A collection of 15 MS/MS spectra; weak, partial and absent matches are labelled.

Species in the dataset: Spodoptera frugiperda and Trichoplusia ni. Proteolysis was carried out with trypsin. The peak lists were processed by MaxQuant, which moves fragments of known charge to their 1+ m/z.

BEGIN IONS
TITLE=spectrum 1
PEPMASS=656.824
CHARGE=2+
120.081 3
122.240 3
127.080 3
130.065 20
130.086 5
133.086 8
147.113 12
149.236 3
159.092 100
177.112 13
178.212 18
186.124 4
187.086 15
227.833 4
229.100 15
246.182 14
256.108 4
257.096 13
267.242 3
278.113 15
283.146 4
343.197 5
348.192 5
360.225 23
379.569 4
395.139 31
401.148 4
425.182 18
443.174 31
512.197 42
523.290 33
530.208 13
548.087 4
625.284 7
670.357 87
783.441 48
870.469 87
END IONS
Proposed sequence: C[+39.9949]LWSLFYNVK - 0.75
Measured neutral mass: 1311.633 Da
Annotated peaks:
147.113 y1
246.182 y2
360.225 y3
523.290 y4
670.357 y5
783.441 y6
870.469 y7
257.096 b2
443.174 b3
530.208 b4
130.086 y1-NH3
343.197 y3-NH3
512.197 b4-H2O
625.284 b5-H2O
229.100 a2
278.113 int. YN
348.192 int. SLF
425.182 int. FYN
120.081 imm. F
159.092 imm. W

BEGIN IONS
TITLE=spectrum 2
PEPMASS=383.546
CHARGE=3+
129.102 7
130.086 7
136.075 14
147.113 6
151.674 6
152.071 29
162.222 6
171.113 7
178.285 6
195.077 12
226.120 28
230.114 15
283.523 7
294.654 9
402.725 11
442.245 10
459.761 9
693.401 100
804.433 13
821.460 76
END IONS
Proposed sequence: TQPQYNLRK as its M+1 isotope - 0.99
Modified residues: none
Matched intensity: 76%
Bonds covered: 4 of 8
Measured neutral mass: 1147.616 Da (M+1 peak)
Annotated peaks:
147.113 y1
693.401 y5
821.460 y6
459.761 y7^2
230.114 b2
129.102 y1-H2O
130.086 y1-NH3
804.433 y6-NH3
402.725 y6-NH3^2
226.120 int. QP
136.075 imm. Y

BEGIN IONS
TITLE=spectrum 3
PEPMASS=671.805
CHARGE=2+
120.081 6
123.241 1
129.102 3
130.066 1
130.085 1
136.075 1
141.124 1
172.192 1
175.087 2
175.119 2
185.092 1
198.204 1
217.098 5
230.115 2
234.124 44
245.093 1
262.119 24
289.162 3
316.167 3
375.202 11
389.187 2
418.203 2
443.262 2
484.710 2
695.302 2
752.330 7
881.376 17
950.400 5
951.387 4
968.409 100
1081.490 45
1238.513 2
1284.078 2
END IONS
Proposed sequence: NFISQ[+0.9840]GNYENR - 0.98
Modified residues: deamidation on Q5
Matched intensity: 90%
Bonds covered: 8 of 10
Measured neutral mass: 1341.595 Da
Annotated peaks:
175.119 y1
289.162 y2
418.203 y3
695.302 y5
752.330 y6
881.376 y7
968.409 y8
484.710 y8^2
1081.490 y9
262.119 b2
375.202 b3
950.400 y8-H2O
951.387 y8-NH3
245.093 b2-NH3
234.124 a2
120.081 imm. F
136.075 imm. Y

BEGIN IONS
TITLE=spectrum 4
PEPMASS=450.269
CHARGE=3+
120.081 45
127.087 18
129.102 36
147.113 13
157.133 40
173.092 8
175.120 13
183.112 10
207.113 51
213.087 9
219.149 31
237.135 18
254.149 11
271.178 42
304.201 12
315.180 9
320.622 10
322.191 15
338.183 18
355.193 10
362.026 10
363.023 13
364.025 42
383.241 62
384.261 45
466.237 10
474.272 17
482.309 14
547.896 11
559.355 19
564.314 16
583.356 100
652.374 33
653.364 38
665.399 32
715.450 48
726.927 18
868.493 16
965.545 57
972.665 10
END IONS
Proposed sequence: [+43.0058]-VKIPDGLTVHVK - 0.90
Modified residues: carbamylation on the N-terminus
Matched intensity: 50%
Bonds covered: 8 of 11
Measured neutral mass: 1347.785 Da
Annotated peaks:
147.113 y1
383.241 y3
482.309 y4
583.356 y5
868.493 y8
965.545 y9
271.178 b2
384.261 b3
653.364 b6
129.102 y1-H2O
474.272 y9-H2O^2
254.149 b2-NH3
127.087 b2-H2O^2
213.087 int. PD
237.135 int. VH
338.183 int. TVH

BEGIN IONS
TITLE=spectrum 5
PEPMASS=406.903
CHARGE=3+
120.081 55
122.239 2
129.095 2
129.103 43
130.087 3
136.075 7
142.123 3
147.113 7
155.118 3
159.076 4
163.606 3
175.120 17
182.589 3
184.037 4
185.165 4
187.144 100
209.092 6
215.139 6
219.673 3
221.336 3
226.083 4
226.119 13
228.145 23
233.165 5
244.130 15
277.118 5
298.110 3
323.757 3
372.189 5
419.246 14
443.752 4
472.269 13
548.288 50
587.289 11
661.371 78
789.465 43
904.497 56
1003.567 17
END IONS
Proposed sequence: TLVDKLELMR as its M+1 isotope - 0.99
Modified residues: none
Matched intensity: 63%
Bonds covered: 7 of 9
Measured neutral mass: 1217.687 Da (M+1 peak)
Annotated peaks:
175.120 y1
419.246 y3
548.288 y4
661.371 y5
789.465 y6
904.497 y7
1003.567 y8
215.139 b2
443.752 y7-H2O^2
187.144 a2
244.130 int. DK

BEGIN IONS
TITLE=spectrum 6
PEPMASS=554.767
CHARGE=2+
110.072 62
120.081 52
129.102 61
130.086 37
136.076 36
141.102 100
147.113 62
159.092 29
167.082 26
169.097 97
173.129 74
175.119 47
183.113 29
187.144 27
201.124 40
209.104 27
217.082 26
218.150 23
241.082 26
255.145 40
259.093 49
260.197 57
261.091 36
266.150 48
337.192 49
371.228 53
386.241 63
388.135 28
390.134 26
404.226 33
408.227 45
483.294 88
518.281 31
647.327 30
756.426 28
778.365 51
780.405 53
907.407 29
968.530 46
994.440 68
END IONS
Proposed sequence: LSEMEEELK as its M+1 isotope - 0.99
Modified residues: none
Matched intensity: 37%
Bonds covered: 7 of 8
Measured neutral mass: 1107.519 Da (M+1 peak)
Annotated peaks:
147.113 y1
260.197 y2
518.281 y4
647.327 y5
778.365 y6
907.407 y7
994.440 y8
201.124 b2
129.102 y1-H2O
130.086 y1-NH3
371.228 y3-H2O
183.113 b2-H2O
173.129 a2
388.135 int. EEE
390.134 int. EME

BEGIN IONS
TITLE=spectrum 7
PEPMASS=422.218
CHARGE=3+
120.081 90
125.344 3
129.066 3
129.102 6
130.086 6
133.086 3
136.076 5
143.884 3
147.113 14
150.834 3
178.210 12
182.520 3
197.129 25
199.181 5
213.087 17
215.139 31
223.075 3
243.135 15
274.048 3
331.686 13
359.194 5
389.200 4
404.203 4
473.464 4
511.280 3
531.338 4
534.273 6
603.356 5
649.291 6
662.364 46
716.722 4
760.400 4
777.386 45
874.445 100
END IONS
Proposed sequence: ELFPDFRPDK as its M+1 isotope - 0.99
Modified residues: none
Matched intensity: 78%
Bonds covered: 6 of 9
Measured neutral mass: 1263.632 Da (M+1 peak)
Annotated peaks:
147.113 y1
359.194 y3
662.364 y5
331.686 y5^2
777.386 y6
389.200 y6^2
874.445 y7
243.135 b2
129.102 y1-H2O
130.086 y1-NH3
215.139 a2
213.087 int. PD
120.081 imm. F

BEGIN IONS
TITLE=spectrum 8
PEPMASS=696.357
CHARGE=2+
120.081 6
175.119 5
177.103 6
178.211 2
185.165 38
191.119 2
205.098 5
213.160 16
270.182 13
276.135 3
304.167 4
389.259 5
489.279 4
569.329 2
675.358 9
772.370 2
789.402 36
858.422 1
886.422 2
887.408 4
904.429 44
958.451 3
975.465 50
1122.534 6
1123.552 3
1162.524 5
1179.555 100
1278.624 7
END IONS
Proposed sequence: IVGFAN[+0.9840]NWNSLR - 0.99
Modified residues: deamidation on N6
Matched intensity: 95%
Bonds covered: 9 of 11
Measured neutral mass: 1390.699 Da
Annotated peaks:
175.119 y1
489.279 y4
675.358 y5
789.402 y6
904.429 y7
975.465 y8
1122.534 y9
1179.555 y10
1278.624 y11
213.160 b2
270.182 b3
772.370 y6-NH3
887.408 y7-NH3
1162.524 y10-NH3
185.165 a2
177.103 int. GF-CO
205.098 int. GF
276.135 int. GFA
304.167 int. VGF
120.081 imm. F

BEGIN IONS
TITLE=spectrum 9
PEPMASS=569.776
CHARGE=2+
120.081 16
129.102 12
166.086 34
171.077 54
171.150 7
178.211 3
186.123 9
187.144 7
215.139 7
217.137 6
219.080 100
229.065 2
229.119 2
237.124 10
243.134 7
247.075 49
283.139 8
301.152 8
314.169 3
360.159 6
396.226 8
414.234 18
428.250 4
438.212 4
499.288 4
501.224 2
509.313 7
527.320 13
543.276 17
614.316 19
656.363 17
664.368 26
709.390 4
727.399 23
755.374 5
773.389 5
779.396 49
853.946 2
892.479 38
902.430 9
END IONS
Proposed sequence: DMLDGKLEAF - 0.99
Modified residues: none
Matched intensity: 65%
Bonds covered: 6 of 9
Measured neutral mass: 1137.537 Da
Annotated peaks:
166.086 y1
237.124 y2
664.368 y6
779.396 y7
892.479 y8
247.075 b2
360.159 b3
773.389 b7
902.430 b8
229.065 b2-H2O
755.374 b7-H2O
219.080 a2
186.123 int. GK
215.139 int. LE-CO
229.119 int. LD
243.134 int. LE
301.152 int. DGK
414.234 int. LDGK
428.250 int. GKLE
120.081 imm. F

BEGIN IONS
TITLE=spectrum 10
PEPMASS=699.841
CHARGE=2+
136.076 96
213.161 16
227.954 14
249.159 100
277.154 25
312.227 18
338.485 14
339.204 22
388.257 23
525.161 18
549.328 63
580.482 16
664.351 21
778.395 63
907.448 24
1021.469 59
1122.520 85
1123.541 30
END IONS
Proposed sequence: IYTNENN[+0.9840]TSTLK - 0.95
Modified residues: deamidation on N7
Matched intensity: 76%
Bonds covered: 6 of 11
Measured neutral mass: 1397.667 Da
Annotated peaks:
549.328 y5
664.351 y6
778.395 y7
907.448 y8
1021.469 y9
1122.520 y10
277.154 b2
249.159 a2
136.076 imm. Y

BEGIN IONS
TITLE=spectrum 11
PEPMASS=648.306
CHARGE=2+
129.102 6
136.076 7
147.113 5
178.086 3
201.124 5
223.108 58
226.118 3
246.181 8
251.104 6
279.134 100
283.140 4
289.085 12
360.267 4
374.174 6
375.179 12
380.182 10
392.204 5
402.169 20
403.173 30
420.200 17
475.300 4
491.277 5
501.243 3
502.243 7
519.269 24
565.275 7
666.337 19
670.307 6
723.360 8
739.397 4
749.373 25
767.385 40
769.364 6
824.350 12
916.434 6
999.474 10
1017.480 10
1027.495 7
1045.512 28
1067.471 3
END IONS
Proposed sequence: SYPGQHVFTPY - 0.99
Modified residues: none
Matched intensity: 56%
Bonds covered: 4 of 10
Measured neutral mass: 1294.597 Da
Annotated peaks:
279.134 y2
380.182 y3
1045.512 y9
251.104 b2
769.364 b7
916.434 b8
1017.480 b9
1027.495 y9-H2O
999.474 b9-H2O
223.108 a2
283.140 int. PGQ
420.200 int. PGQH
519.269 int. PGQHV
666.337 int. PGQHVF
136.076 imm. Y

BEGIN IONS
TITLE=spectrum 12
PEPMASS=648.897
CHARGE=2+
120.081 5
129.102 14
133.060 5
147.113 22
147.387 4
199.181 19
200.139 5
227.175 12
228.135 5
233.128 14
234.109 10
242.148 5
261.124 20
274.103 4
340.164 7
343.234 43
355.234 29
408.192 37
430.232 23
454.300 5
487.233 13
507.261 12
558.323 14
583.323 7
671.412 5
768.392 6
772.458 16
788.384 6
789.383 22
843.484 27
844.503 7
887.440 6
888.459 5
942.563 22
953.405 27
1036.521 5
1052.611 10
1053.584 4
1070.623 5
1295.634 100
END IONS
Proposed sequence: LLQVATIKPVTN - 0.99
Modified residues: none
Matched intensity: 41%
Bonds covered: 9 of 11
Measured neutral mass: 1295.779 Da
Annotated peaks:
133.060 y1
234.109 y2
430.232 y4
558.323 y5
671.412 y6
772.458 y7
843.484 y8
942.563 y9
1070.623 y10
227.175 b2
355.234 b3
454.300 b4
1052.611 y10-H2O
1053.584 y10-NH3
199.181 a2
343.234 int. TIK

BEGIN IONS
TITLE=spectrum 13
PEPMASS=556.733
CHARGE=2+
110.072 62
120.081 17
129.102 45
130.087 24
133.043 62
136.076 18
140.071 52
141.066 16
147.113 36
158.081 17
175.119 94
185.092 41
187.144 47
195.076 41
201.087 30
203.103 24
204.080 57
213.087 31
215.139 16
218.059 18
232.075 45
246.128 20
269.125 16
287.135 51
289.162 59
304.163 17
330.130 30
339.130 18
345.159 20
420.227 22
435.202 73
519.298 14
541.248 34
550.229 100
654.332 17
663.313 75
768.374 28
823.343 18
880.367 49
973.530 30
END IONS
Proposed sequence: ETGC[+57.0215]IDMER as its M+2 isotope - 0.99
Modified residues: carbamidomethylation on C4
Matched intensity: 40%
Bonds covered: 7 of 8
Measured neutral mass: 1111.451 Da (M+2 peak)
Annotated peaks:
175.119 y1
304.163 y2
435.202 y3
550.229 y4
663.313 y5
823.343 y6
880.367 y7
287.135 y2-NH3
213.087 b2-H2O
203.103 a2
133.043 imm. C(cam)

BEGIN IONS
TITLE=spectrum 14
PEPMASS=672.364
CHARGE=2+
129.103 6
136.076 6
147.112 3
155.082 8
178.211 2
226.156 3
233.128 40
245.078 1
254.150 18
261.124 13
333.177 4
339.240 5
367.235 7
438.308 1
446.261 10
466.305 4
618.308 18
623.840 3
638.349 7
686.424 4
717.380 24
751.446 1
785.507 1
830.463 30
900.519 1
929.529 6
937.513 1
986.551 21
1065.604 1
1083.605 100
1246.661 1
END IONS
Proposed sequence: PYPGVIVGDLGEK - 0.50 / PYPGVIVGDIGEK - 0.50
I/L variants: identical fragment masses.
Measured neutral mass: 1342.713 Da
Annotated peaks under the best match:
147.112 y1
333.177 y3
446.261 y4
618.308 y6
717.380 y7
830.463 y8
929.529 y9
986.551 y10
1083.605 y11
1246.661 y12
623.840 y12^2
261.124 b2
129.103 y1-H2O
1065.604 y11-H2O
233.128 a2
155.082 int. PG
254.150 int. PGV
367.235 int. PGVI
466.305 int. PGVIV
136.076 imm. Y

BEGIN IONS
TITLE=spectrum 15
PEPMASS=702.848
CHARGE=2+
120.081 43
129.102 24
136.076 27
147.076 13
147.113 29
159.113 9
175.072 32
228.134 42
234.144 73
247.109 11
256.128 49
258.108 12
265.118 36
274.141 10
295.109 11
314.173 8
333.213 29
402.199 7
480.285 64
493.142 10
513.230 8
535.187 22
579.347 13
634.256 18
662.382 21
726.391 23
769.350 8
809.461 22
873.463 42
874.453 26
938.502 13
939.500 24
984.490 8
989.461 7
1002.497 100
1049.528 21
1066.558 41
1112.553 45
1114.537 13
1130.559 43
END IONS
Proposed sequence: SSVQEFM[+15.9949]VFVSK as its M+1 isotope - 0.99
Modified residues: oxidation on M7
Matched intensity: 78%
Bonds covered: 10 of 11
Measured neutral mass: 1403.681 Da (M+1 peak)
Annotated peaks:
147.113 y1
234.144 y2
333.213 y3
480.285 y4
579.347 y5
726.391 y6
873.463 y7
1002.497 y8
1130.559 y9
175.072 b2
274.141 b3
402.199 b4
129.102 y1-H2O
809.461 y7-CH4SO
938.502 y8-CH4SO
984.490 y8-H2O
1066.558 y9-CH4SO
1112.553 y9-H2O
256.128 b3-H2O
513.230 b5-H2O
147.076 a2
228.134 int. VQ
247.109 int. M[+15.9949]V
258.108 int. QE
120.081 imm. F
939.500 y8-CH4SO isotope